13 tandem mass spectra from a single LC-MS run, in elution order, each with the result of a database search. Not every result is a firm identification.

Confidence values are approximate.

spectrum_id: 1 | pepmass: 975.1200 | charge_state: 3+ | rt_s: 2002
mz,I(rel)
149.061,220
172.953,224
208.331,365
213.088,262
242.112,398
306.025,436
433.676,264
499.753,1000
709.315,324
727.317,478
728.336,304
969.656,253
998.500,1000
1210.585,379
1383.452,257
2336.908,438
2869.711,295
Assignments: 998.50 -> y10, 499.75 -> y10(2+), 1210.59 -> y12 +PD, 727.32 -> b8, 242.11 -> b3-H2O, 709.32 -> b8-H2O, 213.09 -> int. PD
Possible peptides: {"STAPDPGTTGTPDPGTTGTPDPGTTGTTHAR with an M+1 precursor": "toss-up, 60%", "anything else": "toss-up, 40%"}

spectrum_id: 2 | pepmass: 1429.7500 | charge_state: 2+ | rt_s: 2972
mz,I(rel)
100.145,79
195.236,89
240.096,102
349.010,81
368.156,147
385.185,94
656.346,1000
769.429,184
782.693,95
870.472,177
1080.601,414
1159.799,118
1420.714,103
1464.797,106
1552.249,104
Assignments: 656.35 -> y5, 769.43 -> y6 +L, 870.47 -> y7 +T, 1080.60 -> y9 +PL, 1464.80 -> y12 +QQQ, 385.19 -> b3 +QQQ, 240.10 -> b2-NH3, 368.16 -> b3-NH3, 1420.71 -> precursor-NH3(2+)
Possible peptides: {"QQQPLALTQQEQQQQPLTLPQQQR with an M+1 precursor": "likely, 75%", "anything else": "long shot, 25%"}

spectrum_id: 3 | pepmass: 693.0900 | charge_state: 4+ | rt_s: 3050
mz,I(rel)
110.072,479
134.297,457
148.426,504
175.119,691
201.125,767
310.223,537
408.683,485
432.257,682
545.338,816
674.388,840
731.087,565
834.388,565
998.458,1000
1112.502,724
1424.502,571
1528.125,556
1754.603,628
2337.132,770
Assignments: 175.12 -> y1 +R, 432.26 -> y4 +TVG, 545.34 -> y5 +I, 674.39 -> y6 +E, 834.39 -> b14(2+), 998.46 -> b17(2+) +AEQ, 1112.50 -> b19(2+) +VE, 2337.13 -> b20 +I, 201.13 -> int. TV, 110.07 -> imm. H
Possible peptides: {"DSEHIDDETRRALEAEQVEITVGR with an M+1 precursor": "very likely, 90%"}
Monoisotopic mass: 2767.3373 Da; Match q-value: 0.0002; Species: Homo sapiens

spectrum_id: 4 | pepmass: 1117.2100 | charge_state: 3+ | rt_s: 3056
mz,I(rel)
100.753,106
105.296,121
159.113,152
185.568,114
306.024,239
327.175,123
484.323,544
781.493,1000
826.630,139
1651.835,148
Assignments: 484.32 -> y4, 781.49 -> y7 +PSL, 1651.84 -> y15, 159.11 -> a2
Possible peptides: {"SVEYEGDLKSGTAETEPVEQDSSQPSLPLVR with an M+2 precursor": "toss-up, 55%", "anything else": "toss-up, 45%"}

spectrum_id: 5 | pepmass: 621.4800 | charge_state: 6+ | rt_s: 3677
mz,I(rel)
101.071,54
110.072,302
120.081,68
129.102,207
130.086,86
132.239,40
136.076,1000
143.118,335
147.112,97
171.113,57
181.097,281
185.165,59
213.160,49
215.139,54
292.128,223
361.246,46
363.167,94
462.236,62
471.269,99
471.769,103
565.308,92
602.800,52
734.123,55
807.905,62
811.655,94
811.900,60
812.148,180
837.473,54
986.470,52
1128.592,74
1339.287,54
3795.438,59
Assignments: 147.11 -> y1 +K, 361.25 -> y3 +TL, 837.47 -> y7, 1128.59 -> y10 +PGH, 292.13 -> b2 +YQ, 363.17 -> b3 +A, 462.24 -> b4 +V, 986.47 -> b26(3+), 129.10 -> y1-H2O, 130.09 -> y1-NH3, 143.12 -> int. AV-CO, 171.11 -> int. AV, 215.14 -> int. TL, 101.07 -> imm. Q, 110.07 -> imm. H, 136.08 -> imm. Y
Possible peptides: {"YQAVQEAVEDRQQHLEN[Deamidated]ELKGQPGHAYLETLK with an M+1 precursor": "long shot, 30%", "YQAVQEAVEDRQQHLENELKGQPGHAYLETLK with an M+2 precursor": "long shot, 25%", "YQAVQEAVEDRQQ[Deamidated]HLENELKGQPGHAYLETLK with an M+1 precursor": "long shot, 10%", "YQAVQEAVEDRQ[Deamidated]QHLENELKGQPGHAYLETLK with an M+1 precursor": "long shot, 10%", "anything else": "long shot, 25%"}
A deamidated peptide is hard to tell from a heavier isotope of the unmodified one.

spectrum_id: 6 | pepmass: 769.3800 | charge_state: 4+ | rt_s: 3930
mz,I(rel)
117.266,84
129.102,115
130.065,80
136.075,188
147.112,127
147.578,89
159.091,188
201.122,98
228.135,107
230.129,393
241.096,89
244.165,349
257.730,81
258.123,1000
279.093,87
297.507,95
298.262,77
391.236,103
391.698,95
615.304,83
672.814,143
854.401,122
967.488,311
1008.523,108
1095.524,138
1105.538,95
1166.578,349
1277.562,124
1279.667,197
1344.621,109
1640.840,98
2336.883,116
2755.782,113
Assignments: 147.11 -> y1 +K, 244.17 -> y2 +P, 1008.52 -> y8, 279.09 -> b2 +YD, 1105.54 -> b9, 1277.56 -> b11 +GD, 129.10 -> y1-H2O, 136.08 -> imm. Y
Possible peptides: {"YDVNREQSIGDIQVLN[Deamidated]GYFVHYFAPK with an M+1 precursor": "toss-up, 50%", "anything else": "toss-up, 50%"}

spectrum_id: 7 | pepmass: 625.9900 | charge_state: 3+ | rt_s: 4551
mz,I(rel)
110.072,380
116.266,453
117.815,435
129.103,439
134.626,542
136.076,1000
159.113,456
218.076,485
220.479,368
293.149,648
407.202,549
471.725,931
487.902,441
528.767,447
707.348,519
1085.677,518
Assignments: 707.35 -> y5, 293.15 -> b4(2+), 407.20 -> b6(2+) +LD, 471.73 -> b7(2+) +E, 129.10 -> y1-H2O, 110.07 -> imm. H, 136.08 -> imm. Y
Possible peptides: {"YRHQLDEIIC[Carbamidomethyl]WLTK with an M+1 precursor": "very likely, 85%", "anything else": "long shot, 15%"}
Monoisotopic mass: 1873.9509 Da; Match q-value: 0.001; Species: Homo sapiens

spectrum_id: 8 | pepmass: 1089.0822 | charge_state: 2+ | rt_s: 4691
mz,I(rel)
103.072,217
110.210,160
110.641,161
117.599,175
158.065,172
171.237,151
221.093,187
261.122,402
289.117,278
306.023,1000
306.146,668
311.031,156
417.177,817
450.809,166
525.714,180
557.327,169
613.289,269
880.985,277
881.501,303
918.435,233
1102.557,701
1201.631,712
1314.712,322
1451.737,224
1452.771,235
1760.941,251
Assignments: 918.44 -> y9, 1102.56 -> y11 +AL, 1201.63 -> y12 +V, 1314.71 -> y13 +L, 1760.94 -> y17, 880.99 -> y17(2+), 289.12 -> b2 +[Delta:H(2)C(2)]-DF, 417.18 -> b3 +Q, 613.29 -> b5 +PV, 261.12 -> a2
Possible peptides: {"[Delta:H(2)C(2)]-DFQPVLHLVALNSPLSGGMR": "long shot, 35%", "anything else": "likely, 65%"}

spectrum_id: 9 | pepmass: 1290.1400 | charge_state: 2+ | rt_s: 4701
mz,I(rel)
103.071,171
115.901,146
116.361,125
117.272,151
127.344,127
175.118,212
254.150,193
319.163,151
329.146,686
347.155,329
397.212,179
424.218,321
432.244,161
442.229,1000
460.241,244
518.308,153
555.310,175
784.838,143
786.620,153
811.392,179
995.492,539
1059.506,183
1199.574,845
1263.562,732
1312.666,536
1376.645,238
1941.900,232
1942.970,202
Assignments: 175.12 -> y1 +R, 811.39 -> y6, 1059.51 -> y8 +TF, 1263.56 -> y10 +GF, 1376.65 -> y11 +L, 347.16 -> b4, 460.24 -> b5 +I, 518.31 -> y4-CH4SO, 995.49 -> y8-CH4SO, 1199.57 -> y10-CH4SO, 1312.67 -> y11-CH4SO, 329.15 -> b4-H2O, 442.23 -> b5-H2O, 555.31 -> b6-H2O, 319.16 -> a4, 432.24 -> a5
Possible peptides: {"STGTIIWDSQLLGFTFNDM[Oxidation]FIR with an M+1 precursor": "very likely, 90%"}
Monoisotopic mass: 2577.2574 Da; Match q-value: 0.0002; Species: Homo sapiens

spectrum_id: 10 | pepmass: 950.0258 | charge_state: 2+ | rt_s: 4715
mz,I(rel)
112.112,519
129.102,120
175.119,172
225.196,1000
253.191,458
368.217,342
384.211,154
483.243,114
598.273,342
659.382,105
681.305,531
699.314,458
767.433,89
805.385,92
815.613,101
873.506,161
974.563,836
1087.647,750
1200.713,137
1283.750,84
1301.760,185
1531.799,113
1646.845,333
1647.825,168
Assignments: 175.12 -> y1 +R, 659.38 -> y5, 873.51 -> y7 +TL, 974.56 -> y8 +T, 1087.65 -> y9 +I, 1200.71 -> y10 +I, 1301.76 -> y11 +T, 1646.85 -> y14 +DDD, 253.19 -> b2 +[Delta:H(2)C(2)]-IL, 368.22 -> b3 +D, 483.24 -> b4 +D, 598.27 -> b5 +D, 699.31 -> b6 +T, 1283.75 -> y11-H2O, 681.31 -> b6-H2O, 112.11 -> a1, 225.20 -> a2
Possible peptides: {"[Delta:H(2)C(2)]-ILDDDTIITTLENLKR": "very likely, 90%"}
Monoisotopic mass: 1898.0361 Da; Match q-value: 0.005; Species: Homo sapiens

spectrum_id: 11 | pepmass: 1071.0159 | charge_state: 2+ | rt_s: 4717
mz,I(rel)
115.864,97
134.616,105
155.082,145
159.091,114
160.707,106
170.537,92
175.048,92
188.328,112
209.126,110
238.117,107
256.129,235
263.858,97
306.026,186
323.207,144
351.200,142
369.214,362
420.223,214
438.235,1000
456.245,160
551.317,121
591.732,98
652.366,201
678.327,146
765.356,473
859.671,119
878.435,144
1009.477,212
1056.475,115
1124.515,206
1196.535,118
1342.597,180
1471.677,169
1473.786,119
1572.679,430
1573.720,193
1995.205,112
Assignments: 678.33 -> y7, 765.36 -> y8 +S, 878.44 -> y9 +L, 1009.48 -> y10 +M, 1124.52 -> y11 +D, 1342.60 -> y13 +FA, 1471.68 -> y14 +E, 155.08 -> b2 +[Delta:H(2)C(2)]-AG, 256.13 -> b3 +T, 369.21 -> b4 +L, 456.25 -> b5 +S, 238.12 -> b3-H2O, 351.20 -> b4-H2O, 438.24 -> b5-H2O, 551.32 -> b6-H2O, 652.37 -> b7-H2O
Possible peptides: {"[Delta:H(2)C(2)]-AGTLSITEFADMLSGNAGGFR": "very likely, 90%"}
Monoisotopic mass: 2140.0259 Da; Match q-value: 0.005; Species: Homo sapiens

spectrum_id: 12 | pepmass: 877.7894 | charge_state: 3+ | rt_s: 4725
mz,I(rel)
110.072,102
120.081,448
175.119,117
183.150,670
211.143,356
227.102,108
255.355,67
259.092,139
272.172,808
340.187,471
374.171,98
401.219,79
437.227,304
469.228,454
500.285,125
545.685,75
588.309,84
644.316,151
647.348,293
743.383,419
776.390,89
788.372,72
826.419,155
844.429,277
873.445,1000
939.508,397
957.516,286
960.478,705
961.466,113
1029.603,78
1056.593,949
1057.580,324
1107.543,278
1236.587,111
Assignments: 175.12 -> y1 +R, 272.17 -> y2 +P, 401.22 -> y3 +E, 500.29 -> y4 +V, 647.35 -> y5 +F, 776.39 -> y6 +E, 873.45 -> y7 +P, 437.23 -> y7(2+), 960.48 -> y8 +S, 1107.54 -> y9 +F, 1236.59 -> y10 +E, 644.32 -> b5, 743.38 -> b6 +V, 844.43 -> b7 +T, 957.52 -> b8 +L, 1056.59 -> b9 +V, 826.42 -> b7-H2O, 939.51 -> b8-H2O, 183.15 -> int. PI-CO, 211.14 -> int. PI, 227.10 -> int. PE, 259.09 -> int. EE, 340.19 -> int. PIE, 374.17 -> int. PEF, 469.23 -> int. PIEE, 110.07 -> imm. H, 120.08 -> imm. F
Possible peptides: {"[Acetyl]-FFLHGVTLVPIEEFSPEFVEPR": "very likely, 85%", "anything else": "long shot, 15%"}
Monoisotopic mass: 2630.3421 Da; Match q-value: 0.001; Species: Homo sapiens

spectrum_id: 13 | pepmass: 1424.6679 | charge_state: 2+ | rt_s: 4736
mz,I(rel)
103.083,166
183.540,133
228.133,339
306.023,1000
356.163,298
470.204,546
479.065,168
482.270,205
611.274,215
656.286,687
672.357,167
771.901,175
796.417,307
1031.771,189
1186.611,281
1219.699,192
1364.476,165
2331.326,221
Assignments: 796.42 -> y7, 1186.61 -> y10 +YQV, 356.16 -> b3 +C[Pyro-carbamidomethyl]VL, 470.20 -> b4 +N, 656.29 -> b5 +W, 228.13 -> int. LN
Possible peptides: {"C[Pyro-carbamidomethyl]VLNWFGDWSTEALYQVGKEFTSK": "toss-up, 40%", "anything else": "toss-up, 60%"}

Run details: Material from Homo sapiens was analysed. Experimental condition: run type: fraction series; material: kidney cortex biopsy, pooled; fraction: gel slice 03. Protease used: trypsin. The instrument was Q Exactive HF.